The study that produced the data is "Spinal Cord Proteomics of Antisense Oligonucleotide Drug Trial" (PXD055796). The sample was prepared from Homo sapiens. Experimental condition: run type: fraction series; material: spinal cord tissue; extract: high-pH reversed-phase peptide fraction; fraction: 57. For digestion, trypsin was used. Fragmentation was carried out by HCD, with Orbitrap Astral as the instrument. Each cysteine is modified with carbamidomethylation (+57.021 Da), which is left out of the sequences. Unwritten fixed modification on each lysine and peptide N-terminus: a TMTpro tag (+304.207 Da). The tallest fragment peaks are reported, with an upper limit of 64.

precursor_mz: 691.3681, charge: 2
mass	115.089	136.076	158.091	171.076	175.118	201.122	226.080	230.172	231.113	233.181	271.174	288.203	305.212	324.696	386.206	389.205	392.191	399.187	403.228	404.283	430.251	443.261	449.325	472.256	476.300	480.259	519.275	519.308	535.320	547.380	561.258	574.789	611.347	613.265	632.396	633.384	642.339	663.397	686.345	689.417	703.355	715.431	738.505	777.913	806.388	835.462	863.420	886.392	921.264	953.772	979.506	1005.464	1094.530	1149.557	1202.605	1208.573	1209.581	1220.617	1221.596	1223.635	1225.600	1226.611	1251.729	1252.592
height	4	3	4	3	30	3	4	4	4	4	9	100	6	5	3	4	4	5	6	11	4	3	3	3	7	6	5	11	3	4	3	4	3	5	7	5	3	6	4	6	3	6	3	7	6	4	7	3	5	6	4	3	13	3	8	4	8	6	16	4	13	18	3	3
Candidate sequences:
  VDLTMDDIR	99%
Modifications: only the fixed ones | Elemental formula: C52[13C]7H101N13[15N]2O20S | Precursor mass error: -2.0 ppm | Cleavages seen: 6 of 8 | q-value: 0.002 | Neutral mass: 1380.722 Da | Peptide ends: one end was not made by the enzyme | Stretches of unproven order: T4-D6
Fragment ions:
- 175.12: y1
- 288.20: y2
- 403.23: y3
- 863.42: y7
- 404.28: b1
- 519.31: b2
- 632.40: b3
- 979.51: b6
- 1094.53: b7
- 158.09: y1-NH3
- 271.17: y2-NH3
- 386.21: y3-NH3
- 715.43: b4-H2O
- 305.21: cleaved tag